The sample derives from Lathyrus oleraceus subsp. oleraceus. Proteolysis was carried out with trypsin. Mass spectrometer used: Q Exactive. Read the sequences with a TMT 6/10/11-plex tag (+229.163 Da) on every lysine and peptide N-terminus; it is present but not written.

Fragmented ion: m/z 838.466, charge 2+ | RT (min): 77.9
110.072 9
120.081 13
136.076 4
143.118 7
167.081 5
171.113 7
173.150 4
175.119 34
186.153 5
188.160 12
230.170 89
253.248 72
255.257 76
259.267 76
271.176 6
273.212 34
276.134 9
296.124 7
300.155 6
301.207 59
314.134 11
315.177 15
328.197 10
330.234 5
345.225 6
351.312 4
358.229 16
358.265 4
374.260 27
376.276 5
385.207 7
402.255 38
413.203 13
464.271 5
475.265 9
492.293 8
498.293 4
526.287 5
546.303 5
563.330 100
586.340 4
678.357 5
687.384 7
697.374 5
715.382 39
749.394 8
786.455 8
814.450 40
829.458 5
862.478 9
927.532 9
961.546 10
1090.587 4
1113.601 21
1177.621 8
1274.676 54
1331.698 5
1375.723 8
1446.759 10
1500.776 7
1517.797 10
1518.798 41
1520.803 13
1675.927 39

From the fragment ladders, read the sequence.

Neutral mass 1674.917 Da (precursor m/z 838.466, 2+).

y series, C-terminal residue first, counted from water plus a proton (19.018):
y1 175.119: +156.101 = R
y3 345.225: +170.106 = a gap that fits A + V, or G + L/I (order open)
y4 492.293: +147.068 = F
y5 563.330: +71.037 = A
y6 678.357: +115.027 = possibly D
y7 749.394: +71.037 = A
y8 862.478: +113.084 = L/I
y9 961.546: +99.068 = V
y10 1090.587: +129.041 = E
y11 1177.621: +87.034 = S
y12 1274.676: +97.055 = P
y13 1375.723: +101.047 = T
Gap from the last y ion to MH+: 300.20 = A with the terminal +229.16

b series, N-terminal residue first, counted from a proton (1.007):
b1 301.207: +300.200 = A with the terminal +229.16
b2 402.255: +101.048 = T
b4 586.340: +184.085 = a gap that fits P + S (order open)
b5 715.382: +129.042 = E
b6 814.450: +99.068 = V
b7 927.532: +113.082 = L/I
b ion 1113.601: +186.069 = a gap that fits W, or A + D, or E + G (order open)
b ion 1331.698: +218.097 = a gap that fits A + F (order open)
Beyond the last b ion, up to the whole peptide (MH+, less water): 326.22 = a gap that this step does not resolve

So far the sequence reads ATPSEVLA[gap 115.027]AF[gap 170.106]R, with masses in place of the unread parts. Leu and Ile weigh the same, so both are written L.

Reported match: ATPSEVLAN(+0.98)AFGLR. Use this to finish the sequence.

115.027 Da is N(+0.98), whose residues add up to 115.027.
170.106 Da is GL, whose residues add up to 170.106.
Calculated mass 1674.914 Da; observed 1674.917 Da.

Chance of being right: 99%
Annotated peaks:
175.119  y1+
345.225  y3+
492.293  y4+
563.330  y5+
678.357  y6+
749.394  y7+
862.478  y8+
961.546  y9+
1090.587  y10+
1177.621  y11+
1274.676  y12+
1375.723  y13+
301.207  b1+
402.255  b2+
586.340  b4+
715.382  b5+
814.450  b6+
927.532  b7+
1113.601  b9+
1331.698  b11+
271.176  y2-NH3+
328.197  y3-NH3+
475.265  y4-NH3+
546.303  y5-NH3+
697.374  b5-H2O+
273.212  a1+
374.260  a2+
687.384  a5+
786.455  a6+
829.458  p-H2O++
1675.927  p+
143.118  int GL-CO
171.113  int GL
276.134  int AFG
296.124  int PSE-H2O
300.155  int LAN(+0.98)
314.134  int PSE
413.203  int PSEV
526.287  int PSEVL
120.081  immonium F
230.170  cleaved tag